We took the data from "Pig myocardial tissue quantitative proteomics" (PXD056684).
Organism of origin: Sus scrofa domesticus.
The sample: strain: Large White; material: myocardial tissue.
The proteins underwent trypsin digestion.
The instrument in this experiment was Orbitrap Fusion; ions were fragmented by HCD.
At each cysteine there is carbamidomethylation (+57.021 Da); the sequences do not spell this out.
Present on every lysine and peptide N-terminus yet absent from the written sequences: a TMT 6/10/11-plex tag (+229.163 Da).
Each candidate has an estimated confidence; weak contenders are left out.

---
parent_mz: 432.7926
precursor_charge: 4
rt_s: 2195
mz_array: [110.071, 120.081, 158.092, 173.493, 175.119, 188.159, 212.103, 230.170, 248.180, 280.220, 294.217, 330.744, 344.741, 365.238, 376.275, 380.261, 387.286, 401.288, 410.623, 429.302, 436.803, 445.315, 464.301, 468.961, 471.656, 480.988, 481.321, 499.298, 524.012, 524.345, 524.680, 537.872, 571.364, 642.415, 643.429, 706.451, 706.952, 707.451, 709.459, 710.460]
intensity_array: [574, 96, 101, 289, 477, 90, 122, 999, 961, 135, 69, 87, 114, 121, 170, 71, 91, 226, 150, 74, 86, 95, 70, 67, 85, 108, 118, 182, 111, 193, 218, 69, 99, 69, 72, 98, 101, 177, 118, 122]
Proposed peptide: KTLAKPNIR 99%
Modified residues: only the fixed ones
Formula: C70[13C]12H145N18[15N]3O18
Error: +1.3 ppm
Matched intensity: 39%
Bonds covered: 7 of 8
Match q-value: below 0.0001
Measured neutral mass: 1727.141 Da
Annotation: 230.170 is cleaved tag | 175.119 is y1 | 401.288 is b3²⁺ | 499.298 is y4 | 410.623 is b5³⁺ | 481.321 is b7³⁺ iso1 | 344.741 is b2²⁺ | 480.988 is b7³⁺ | 158.092 is y1-NH3 | 571.364 is y8²⁺ | 436.803 is b4²⁺ | 643.429 is int TLAK | 464.301 is y6²⁺ | 294.217 is b1²⁺